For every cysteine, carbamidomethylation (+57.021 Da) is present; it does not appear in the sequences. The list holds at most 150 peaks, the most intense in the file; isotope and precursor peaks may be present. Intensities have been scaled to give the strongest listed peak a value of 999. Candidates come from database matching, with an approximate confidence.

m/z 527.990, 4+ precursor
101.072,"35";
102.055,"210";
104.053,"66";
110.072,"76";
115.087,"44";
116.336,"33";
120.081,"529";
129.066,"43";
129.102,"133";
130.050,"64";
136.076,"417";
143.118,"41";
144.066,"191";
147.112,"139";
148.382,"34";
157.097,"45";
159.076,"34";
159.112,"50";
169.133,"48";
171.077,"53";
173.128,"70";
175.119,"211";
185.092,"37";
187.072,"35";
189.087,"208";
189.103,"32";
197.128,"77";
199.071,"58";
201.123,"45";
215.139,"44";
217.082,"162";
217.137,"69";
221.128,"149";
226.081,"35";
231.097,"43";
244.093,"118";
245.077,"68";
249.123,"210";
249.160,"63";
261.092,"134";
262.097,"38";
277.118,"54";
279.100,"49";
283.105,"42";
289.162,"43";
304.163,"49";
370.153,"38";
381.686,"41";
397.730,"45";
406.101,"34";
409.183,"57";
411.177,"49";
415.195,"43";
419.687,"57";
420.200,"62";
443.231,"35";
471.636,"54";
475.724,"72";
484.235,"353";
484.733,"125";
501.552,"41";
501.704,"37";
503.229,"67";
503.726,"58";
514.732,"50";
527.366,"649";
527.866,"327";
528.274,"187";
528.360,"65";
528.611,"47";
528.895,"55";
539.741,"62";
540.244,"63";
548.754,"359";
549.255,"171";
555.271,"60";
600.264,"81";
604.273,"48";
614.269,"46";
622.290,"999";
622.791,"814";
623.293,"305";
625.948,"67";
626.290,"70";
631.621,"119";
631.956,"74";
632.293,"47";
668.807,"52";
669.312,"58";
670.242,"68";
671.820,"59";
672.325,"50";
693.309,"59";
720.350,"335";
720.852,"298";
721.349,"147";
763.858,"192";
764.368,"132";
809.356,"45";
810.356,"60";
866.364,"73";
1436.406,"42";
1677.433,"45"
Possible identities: {"DTNDHSPVFEQSEYRER": 0.99}
Modified residues: none
Source protein: Cadherin EGF LAG seven-pass G-type receptor 1 (CELSR1, Q9NYQ6)
Position in protein: 345-361
Stretches of unproven order: D1-T2, N3-D4, S12-R15
Peaks accounted for:
imm. Q: 101.072
imm. E: 102.055
imm. H: 110.072
imm. F: 120.081
imm. Y: 136.076
internal SP-28: 157.097
internal PV-28: 169.133
y1: 175.119
internal SP: 185.092
a2: 189.087
internal PV: 197.128
b2-18: 199.071
b2: 217.082
internal FE-28: 249.123
internal FE: 277.118
b5-18^2: 283.105
y2: 304.163
y9^3: 415.195
y6^2: 420.200
y3-17: 443.231
y7-17^2: 475.724
y7^2: 484.235
y7^2+i: 484.733
y8-17^2: 540.244
y8^2: 548.754
y8^2+i: 549.255
y13^3: 555.271
y9^2: 622.290
y9^2+i: 622.791
y9^2+2i: 623.293
y15^3: 631.621
y15^3+i: 631.956
y15^3+2i: 632.293
b6: 670.242
y10^2: 671.820
y10^2+i: 672.325
y11^2: 720.350
y11^2+i: 720.852
y11^2+2i: 721.349
y12^2: 763.858
b8: 866.364

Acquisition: The sample under study is from Homo sapiens. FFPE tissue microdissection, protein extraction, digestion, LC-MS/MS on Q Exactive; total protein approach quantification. Cleavage enzyme: trypsin. Fragmentation = HCD.